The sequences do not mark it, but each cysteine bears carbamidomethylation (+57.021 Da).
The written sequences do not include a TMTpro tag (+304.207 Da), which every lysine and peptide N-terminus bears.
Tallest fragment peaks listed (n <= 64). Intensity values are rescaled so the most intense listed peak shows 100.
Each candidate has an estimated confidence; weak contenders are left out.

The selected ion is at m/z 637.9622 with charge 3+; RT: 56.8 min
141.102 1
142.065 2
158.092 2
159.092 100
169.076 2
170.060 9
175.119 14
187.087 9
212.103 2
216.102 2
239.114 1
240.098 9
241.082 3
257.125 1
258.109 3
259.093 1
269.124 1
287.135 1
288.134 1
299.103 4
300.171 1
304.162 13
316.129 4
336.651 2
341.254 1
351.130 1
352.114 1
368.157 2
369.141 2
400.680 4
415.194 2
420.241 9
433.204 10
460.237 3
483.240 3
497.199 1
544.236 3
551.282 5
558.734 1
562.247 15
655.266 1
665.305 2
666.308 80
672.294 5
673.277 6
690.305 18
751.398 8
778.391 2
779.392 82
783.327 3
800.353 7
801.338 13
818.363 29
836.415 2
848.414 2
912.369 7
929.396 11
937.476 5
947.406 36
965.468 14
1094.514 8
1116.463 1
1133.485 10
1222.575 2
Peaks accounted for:
y1-NH3 158.092
Imm-W 159.092
y1 175.119
int EQ-H2O 240.098
int EE-H2O 241.082
int QQ 257.125
int EQ 258.109
int EE 259.093
y2-NH3 287.135
int WE-CO 288.134
int LW 300.171
y2 304.162
int WE 316.129
y5-H2O^2 336.651
y6-H2O^2 400.680
y3-H2O 415.194
b1 420.241
y3 433.204
y4-H2O 544.236
b2 551.282
y8-NH3^2 558.734
y4 562.247
b3 666.308
y5-H2O 672.294
y5-NH3 673.277
y5 690.305
a4 751.398
b4 779.392
y6-H2O 800.353
y6-NH3 801.338
y6 818.363
y7-H2O 929.396
a5 937.476
y7 947.406
b5 965.468
b6 1094.514
y8-NH3 1116.463
y8 1133.485
b7 1222.575
Possible peptides:
- DMDLWEQQEEER	99%
Modified residues: only the fixed ones | Elemental formula: C74[13C]7H123N19[15N]2O30S | Calculated mass: 1910.8641 Da | Error: +0.4 ppm | Matched intensity: 89% | Bonds covered: 11 of 11 | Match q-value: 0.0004 | Protein match: Eukaryotic translation initiation factor 3 subunit A (Eif3a, P23116) | Residues: 721-732 | Species: Mus musculus | Residues whose order the peaks leave open: none

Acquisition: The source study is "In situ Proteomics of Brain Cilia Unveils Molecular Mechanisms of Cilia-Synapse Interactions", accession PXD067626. Organism: Mus musculus. Recorded for this sample: extract: streptavidin-enriched biotinylated proteins; fraction: fraction 2. Digestion protease: trypsin. Peptides were fragmented with HCD.